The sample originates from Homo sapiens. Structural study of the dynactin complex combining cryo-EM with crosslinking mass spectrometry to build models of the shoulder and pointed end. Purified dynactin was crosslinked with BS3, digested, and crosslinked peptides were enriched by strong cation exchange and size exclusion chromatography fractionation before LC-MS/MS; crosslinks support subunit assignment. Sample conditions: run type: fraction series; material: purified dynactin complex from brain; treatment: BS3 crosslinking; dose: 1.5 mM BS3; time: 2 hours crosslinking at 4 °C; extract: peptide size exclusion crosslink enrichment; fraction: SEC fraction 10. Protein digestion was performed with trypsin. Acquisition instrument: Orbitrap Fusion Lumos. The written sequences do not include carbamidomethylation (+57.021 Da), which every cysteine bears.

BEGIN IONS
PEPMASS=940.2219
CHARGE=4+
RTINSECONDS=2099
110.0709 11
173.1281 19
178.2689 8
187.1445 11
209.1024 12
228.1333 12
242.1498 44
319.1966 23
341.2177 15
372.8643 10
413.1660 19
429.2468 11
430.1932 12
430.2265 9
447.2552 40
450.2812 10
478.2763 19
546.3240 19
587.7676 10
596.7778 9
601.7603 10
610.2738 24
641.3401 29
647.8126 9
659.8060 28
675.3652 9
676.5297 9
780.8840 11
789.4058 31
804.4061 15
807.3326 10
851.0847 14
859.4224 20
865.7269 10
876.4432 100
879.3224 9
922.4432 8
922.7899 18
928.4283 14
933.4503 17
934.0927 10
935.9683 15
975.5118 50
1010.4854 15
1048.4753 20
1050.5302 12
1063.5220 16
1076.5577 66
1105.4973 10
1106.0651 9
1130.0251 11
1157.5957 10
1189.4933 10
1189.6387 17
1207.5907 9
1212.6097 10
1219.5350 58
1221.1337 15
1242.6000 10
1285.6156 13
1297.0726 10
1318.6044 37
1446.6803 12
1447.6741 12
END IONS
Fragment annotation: y3 at 319.20, y4 at 447.26, y5 at 546.32, y6 at 675.37, y7 at 789.41, y8 at 876.44, y9 at 975.51, y10 at 1076.56, y11 at 1189.64, y19++ at 1050.53, b2 at 242.15, b3 at 341.22, b4 at 478.28, b5 at 641.34, b6 at 804.41, b7 at 933.45, b8 at 1048.48, b9 at 1105.50, b10 at 1219.54, b10++ at 610.27, b11 at 1318.60, b11++ at 659.81, b12 at 1446.68, b18++ at 1063.52, y4-H2O at 429.25, y4-NH3 at 430.23, y8-NH3 at 859.42, b10-NH3++ at 601.76, a4 at 450.28, precursor-NH3++++ at 935.97, int QV at 228.13, int VSNE at 430.19, imm H at 110.07, b12 iso1 at 1447.67
Hits:
1. IQVHYYEDGNVQLVSHKDIQDSLTVSNEVQTAK (99%)
Modified residues: none
Precursor error: -0.3 ppm
Intensity explained: 71%
Backbone bonds with an ion: 22 of 32
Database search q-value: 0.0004
Species: Homo sapiens